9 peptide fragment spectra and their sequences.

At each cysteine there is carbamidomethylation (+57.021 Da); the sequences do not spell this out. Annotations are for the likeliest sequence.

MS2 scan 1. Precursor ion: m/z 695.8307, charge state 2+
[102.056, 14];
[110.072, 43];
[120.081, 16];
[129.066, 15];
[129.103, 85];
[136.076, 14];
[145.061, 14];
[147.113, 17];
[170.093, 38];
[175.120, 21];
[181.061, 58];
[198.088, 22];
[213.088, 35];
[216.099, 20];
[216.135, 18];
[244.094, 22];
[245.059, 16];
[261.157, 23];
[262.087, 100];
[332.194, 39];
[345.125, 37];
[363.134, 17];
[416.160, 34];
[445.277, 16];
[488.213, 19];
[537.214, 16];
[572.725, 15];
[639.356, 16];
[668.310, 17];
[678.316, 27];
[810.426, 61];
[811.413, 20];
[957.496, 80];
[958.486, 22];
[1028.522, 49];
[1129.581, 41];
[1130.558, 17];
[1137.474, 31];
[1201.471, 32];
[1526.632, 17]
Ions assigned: 147.113 = y(1), 261.157 = y(2), 332.194 = y(3), 445.277 = y(4), 639.356 = y(6), 810.426 = y(8), 957.496 = y(9), 1028.522 = y(10), 1129.581 = y(11), 262.087 = b(2), 363.134 = b(3), 129.103 = y(1)-H2O, 198.088 = b(2)-CH4SO, 245.059 = b(2)-NH3, 345.125 = b(3)-H2O, 416.160 = b(4)-H2O, 110.072 = immonium H, 120.081 = immonium F
Putative IDs:
  NM(+15.99)TAFGNGHIANK | firm, 99%

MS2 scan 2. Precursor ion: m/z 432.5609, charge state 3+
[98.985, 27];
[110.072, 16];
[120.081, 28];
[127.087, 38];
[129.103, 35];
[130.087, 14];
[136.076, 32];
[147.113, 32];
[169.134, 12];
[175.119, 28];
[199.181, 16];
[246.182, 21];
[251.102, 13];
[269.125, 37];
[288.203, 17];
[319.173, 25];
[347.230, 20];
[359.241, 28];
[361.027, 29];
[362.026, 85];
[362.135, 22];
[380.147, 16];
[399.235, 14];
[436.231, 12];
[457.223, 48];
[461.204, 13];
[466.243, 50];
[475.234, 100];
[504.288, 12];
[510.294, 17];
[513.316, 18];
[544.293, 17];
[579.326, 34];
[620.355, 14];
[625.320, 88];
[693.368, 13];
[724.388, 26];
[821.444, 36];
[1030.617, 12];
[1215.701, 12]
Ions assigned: 147.113 = y(1), 246.182 = y(2), 347.230 = y(3), 510.294 = y(4), 625.320 = y(5), 724.388 = y(6), 821.444 = y(7), 475.234 = b(5), 129.103 = y(1)-H2O, 130.087 = y(1)-NH3, 457.223 = b(5)-H2O, 362.135 = DYT-H2O internal, 380.147 = DYT internal, 136.076 = immonium Y
Putative IDs:
  KAGMSPVDYTVK | firm, 99%

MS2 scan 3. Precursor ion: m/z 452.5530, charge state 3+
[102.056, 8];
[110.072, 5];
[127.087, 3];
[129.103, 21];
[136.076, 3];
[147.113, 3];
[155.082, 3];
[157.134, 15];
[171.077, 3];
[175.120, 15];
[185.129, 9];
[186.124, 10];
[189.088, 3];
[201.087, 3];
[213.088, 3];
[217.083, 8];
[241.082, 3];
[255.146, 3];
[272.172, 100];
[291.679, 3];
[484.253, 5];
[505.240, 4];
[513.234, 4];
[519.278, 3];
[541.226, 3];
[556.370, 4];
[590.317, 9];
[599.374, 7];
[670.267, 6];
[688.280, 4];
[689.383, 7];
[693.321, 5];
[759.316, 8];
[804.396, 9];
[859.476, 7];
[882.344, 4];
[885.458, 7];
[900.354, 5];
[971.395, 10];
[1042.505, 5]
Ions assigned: 175.120 = y(1), 272.172 = y(2), 484.253 = y(4), 185.129 = b(2), 255.146 = y(2)-NH3, 513.234 = y(9)-NH3(2+), 157.134 = a(2), 186.124 = GK internal, 201.087 = AE internal, 213.088 = DP internal, 102.056 = immonium E
Putative IDs:
  LAEEEGKDPDPR | good, 90%

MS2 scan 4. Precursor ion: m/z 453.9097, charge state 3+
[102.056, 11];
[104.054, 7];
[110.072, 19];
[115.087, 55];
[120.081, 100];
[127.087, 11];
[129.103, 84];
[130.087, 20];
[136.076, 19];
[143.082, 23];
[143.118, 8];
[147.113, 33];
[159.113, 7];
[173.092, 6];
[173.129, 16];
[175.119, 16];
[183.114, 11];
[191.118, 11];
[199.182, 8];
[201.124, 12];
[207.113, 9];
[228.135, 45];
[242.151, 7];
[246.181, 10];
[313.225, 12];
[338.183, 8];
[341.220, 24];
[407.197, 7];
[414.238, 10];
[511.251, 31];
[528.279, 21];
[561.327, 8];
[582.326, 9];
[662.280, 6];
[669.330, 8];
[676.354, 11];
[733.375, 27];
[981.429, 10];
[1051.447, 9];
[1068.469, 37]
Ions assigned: 147.113 = y(1), 246.181 = y(2), 561.327 = y(5), 676.354 = y(6), 733.375 = y(7), 414.238 = b(4), 528.279 = b(5), 129.103 = y(1)-H2O, 130.087 = y(1)-NH3, 511.251 = b(5)-NH3, 102.056 = immonium E
Putative IDs:
  KGDLNVGDSVEVK | firm, 99%

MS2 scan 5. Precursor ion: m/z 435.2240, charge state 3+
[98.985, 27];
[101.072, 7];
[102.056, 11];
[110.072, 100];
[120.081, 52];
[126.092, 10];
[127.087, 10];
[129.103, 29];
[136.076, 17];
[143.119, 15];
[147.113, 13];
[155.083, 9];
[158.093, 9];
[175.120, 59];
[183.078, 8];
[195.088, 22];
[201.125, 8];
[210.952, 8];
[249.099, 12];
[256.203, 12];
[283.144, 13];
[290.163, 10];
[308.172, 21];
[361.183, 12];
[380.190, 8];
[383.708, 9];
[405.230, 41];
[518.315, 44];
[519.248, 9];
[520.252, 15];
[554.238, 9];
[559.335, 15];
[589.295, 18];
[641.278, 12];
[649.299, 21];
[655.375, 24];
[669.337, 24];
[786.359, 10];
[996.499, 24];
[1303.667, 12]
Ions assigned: 175.120 = y(1), 518.315 = y(4), 655.375 = y(5), 996.499 = y(8), 195.088 = b(2), 308.172 = b(3), 405.230 = b(4), 520.252 = b(5), 649.299 = b(6), 786.359 = b(7), 158.093 = y(1)-NH3, 383.708 = y(6)-H2O(2+), 290.163 = b(3)-H2O, 1303.667 = precursor, 102.056 = immonium E, 110.072 = immonium H
Putative IDs:
  HGIPDEHIVMR | firm, 99%

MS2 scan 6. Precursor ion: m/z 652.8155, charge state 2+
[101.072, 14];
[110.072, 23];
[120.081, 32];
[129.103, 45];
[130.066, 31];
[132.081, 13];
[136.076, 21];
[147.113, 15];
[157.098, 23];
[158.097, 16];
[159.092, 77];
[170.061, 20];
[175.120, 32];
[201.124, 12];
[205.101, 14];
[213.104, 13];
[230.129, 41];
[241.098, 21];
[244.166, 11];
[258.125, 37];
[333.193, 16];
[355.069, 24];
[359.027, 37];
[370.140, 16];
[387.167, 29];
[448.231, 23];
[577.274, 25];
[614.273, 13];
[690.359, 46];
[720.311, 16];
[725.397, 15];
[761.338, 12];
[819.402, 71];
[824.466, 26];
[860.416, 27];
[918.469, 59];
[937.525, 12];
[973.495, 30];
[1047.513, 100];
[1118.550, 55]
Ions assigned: 175.120 = y(1), 448.231 = y(3), 577.274 = y(4), 690.359 = y(5), 819.402 = y(6), 918.469 = y(7), 1047.513 = y(8), 1118.550 = y(9), 258.125 = b(2), 387.167 = b(3), 230.129 = a(2), 159.092 = immonium W
Putative IDs:
  WAEVELESWR | firm, 99%

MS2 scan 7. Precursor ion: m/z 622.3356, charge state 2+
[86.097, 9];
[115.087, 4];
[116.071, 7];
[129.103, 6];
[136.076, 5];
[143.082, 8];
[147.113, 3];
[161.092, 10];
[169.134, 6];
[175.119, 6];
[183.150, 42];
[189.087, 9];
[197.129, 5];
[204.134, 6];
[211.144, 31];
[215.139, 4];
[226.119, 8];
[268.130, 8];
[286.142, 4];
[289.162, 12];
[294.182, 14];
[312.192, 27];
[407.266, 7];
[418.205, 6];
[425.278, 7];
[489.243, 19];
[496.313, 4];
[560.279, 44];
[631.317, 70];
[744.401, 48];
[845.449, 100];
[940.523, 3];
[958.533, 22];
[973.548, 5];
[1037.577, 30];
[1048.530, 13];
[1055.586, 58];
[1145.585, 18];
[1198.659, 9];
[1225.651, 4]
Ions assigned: 175.119 = y(1), 289.162 = y(2), 418.205 = y(3), 489.243 = y(4), 560.279 = y(5), 631.317 = y(6), 744.401 = y(7), 845.449 = y(8), 958.533 = y(9), 1055.586 = y(10), 189.087 = b(2), 286.142 = b(3), 940.523 = y(9)-H2O, 1037.577 = y(10)-H2O, 268.130 = b(3)-H2O, 161.092 = a(2), 115.087 = AA-CO internal, 143.082 = AA internal, 183.150 = PL-CO internal, 197.129 = LT-H2O internal, 211.144 = PL internal, 215.139 = LT internal, 294.182 = TPL-H2O internal, 312.192 = TPL internal, 425.278 = PLTL internal, 496.313 = PLTLA internal, 86.097 = immonium L/I
Putative IDs:
  STPLTLAAAENR | firm, 99%

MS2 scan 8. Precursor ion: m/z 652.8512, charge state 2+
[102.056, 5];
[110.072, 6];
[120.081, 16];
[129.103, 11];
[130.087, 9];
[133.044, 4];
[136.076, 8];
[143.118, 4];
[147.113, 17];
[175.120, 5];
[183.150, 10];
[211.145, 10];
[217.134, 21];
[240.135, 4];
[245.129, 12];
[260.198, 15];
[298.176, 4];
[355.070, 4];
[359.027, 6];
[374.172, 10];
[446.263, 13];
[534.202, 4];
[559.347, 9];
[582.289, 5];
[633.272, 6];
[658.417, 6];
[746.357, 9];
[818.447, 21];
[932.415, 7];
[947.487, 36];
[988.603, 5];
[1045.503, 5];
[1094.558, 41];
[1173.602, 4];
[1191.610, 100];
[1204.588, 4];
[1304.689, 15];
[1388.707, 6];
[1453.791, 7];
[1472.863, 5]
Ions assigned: 147.113 = y(1), 260.198 = y(2), 446.263 = y(4), 559.347 = y(5), 658.417 = y(6), 818.447 = y(7), 947.487 = y(8), 1094.558 = y(9), 1191.610 = y(10), 211.145 = b(2), 746.357 = b(6), 1045.503 = b(9), 129.103 = y(1)-H2O, 130.087 = y(1)-NH3, 1173.602 = y(10)-H2O, 183.150 = a(2), 1304.689 = precursor, 217.134 = PF-CO internal, 245.129 = PF internal, 374.172 = PFE internal, 534.202 = PFEC internal, 633.272 = PFECV internal, 102.056 = immonium E, 120.081 = immonium F, 133.044 = immonium C(cam)
Putative IDs:
  IPFECVIGEIK | firm, 99%

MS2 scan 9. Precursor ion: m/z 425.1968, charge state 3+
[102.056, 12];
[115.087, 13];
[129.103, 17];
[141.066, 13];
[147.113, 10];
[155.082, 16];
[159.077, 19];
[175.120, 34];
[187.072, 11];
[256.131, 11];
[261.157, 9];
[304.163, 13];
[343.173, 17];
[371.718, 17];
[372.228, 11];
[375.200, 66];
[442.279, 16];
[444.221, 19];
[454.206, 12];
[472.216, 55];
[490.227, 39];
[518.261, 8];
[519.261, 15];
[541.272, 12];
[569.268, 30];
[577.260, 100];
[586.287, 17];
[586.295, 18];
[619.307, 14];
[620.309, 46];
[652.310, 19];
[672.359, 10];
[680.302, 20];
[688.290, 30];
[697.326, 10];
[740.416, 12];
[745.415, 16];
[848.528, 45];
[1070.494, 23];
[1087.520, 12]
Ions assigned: 175.120 = y(1), 304.163 = y(2), 375.200 = y(3), 490.227 = y(4), 577.260 = y(5), 1087.520 = y(9), 187.072 = b(2), 343.173 = b(3), 472.216 = b(4), 569.268 = b(5), 697.326 = b(6), 688.290 = y(6)-NH3, 1070.494 = y(9)-NH3, 454.206 = b(4)-H2O, 680.302 = b(6)-NH3, 159.077 = a(2), 444.221 = a(4), 541.272 = a(5), 102.056 = immonium E
Putative IDs:
  GEREPQSDAER | firm, 99%

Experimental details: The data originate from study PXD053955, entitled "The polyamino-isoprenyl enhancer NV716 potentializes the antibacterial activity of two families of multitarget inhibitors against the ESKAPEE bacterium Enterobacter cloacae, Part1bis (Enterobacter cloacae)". Sample: Enterobacter cloacae. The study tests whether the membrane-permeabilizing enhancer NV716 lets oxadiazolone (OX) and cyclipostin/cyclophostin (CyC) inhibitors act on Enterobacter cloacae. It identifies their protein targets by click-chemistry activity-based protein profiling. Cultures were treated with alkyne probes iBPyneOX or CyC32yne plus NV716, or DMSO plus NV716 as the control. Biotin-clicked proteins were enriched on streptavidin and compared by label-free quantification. The sample was digested using trypsin. Instrument | Q Exactive Plus. Where isotope peaks gave a fragment's charge, it was converted to its singly charged m/z.